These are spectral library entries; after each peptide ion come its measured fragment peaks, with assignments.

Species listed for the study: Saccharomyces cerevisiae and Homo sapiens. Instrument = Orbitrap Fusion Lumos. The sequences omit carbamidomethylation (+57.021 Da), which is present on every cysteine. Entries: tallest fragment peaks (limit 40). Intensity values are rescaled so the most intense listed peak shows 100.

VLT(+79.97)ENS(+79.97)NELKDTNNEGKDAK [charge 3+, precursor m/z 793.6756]
185.164 85 a_2
213.159 31 b_2
218.149 46 y_2
296.196 18 b_3-H3PO4
306.048 16
312.048 37
330.059 29
333.176 12 y_3
425.240 12 b_4-H3PO4
518.291 16 y_5
610.299 20 y_11(2+)
657.640 20
690.297 46
695.332 17
695.667 26
722.349 22 y_13-H2O(2+)
727.992 22
728.351 75
744.367 31
744.870 57
755.011 18
755.341 30
761.014 100 precursor-H3PO4(3+)
823.395 13
871.403 15
871.894 13
879.914 41 y_16-H3PO4(2+)
926.373 13
944.435 20 y_17-H3PO4(2+)
976.464 14 y_9
977.446 35
983.457 13
985.954 69
1000.454 18
1026.433 34
1032.444 15 b_18-H3PO4(2+)
1034.942 64 y_18-H3PO4(2+)
1042.497 17
1049.946 12
1091.490 45 y_10
Confidence: very high

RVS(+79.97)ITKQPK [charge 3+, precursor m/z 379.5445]
107.967 8
110.071 6
129.102 35 y_1-H2O
130.086 6 y_1-NH3
143.118 10
144.069 6
147.113 14 y_1
171.077 8
178.269 15
183.149 8
191.649 6
205.647 8
226.155 7 y_2-H2O
234.144 6
244.166 16 y_2
251.033 9
251.046 100
256.177 30 b_2
294.640 22
342.225 8
346.885 40 precursor-H3PO4(3+)
354.213 9 y_3-H2O
355.197 11 y_3-NH3
356.889 13
358.208 6 internal TKQ
370.903 19
397.839 12
398.245 9 b_7-H3PO4(2+)
398.934 13
410.287 8
432.245 16
438.282 29 b_4-H3PO4
475.226 13
500.318 9 y_4
547.275 8
588.276 11
601.367 9 y_5
667.427 12 b_6-H3PO4
791.611 7
1034.017 6
Confidence: very high

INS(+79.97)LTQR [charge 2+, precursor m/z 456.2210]
112.051 10
129.102 85
136.062 22
152.056 11
175.119 20 y_1
183.113 9
200.139 13 a_2
209.065 6
211.108 6 b_2-NH3
228.134 9 b_2
240.134 11
293.669 6 y_5-H3PO4(2+)
297.155 10 b_3-H3PO4
303.179 10 y_2
312.049 8
328.180 6
333.664 7
342.174 6
350.691 22 y_6-H3PO4(2+)
398.240 29
398.716 6
404.225 30 y_3
407.685 10
407.750 6
421.249 22
428.262 25
438.913 13
517.308 16 y_4
541.346 38
556.345 13
586.331 43 y_5-H3PO4
614.324 6
656.373 8
683.348 10
684.305 8 y_5
700.373 100 y_6-H3PO4
711.347 8
713.394 96
781.326 10 y_6-NH3
798.349 8 y_6
Confidence: very high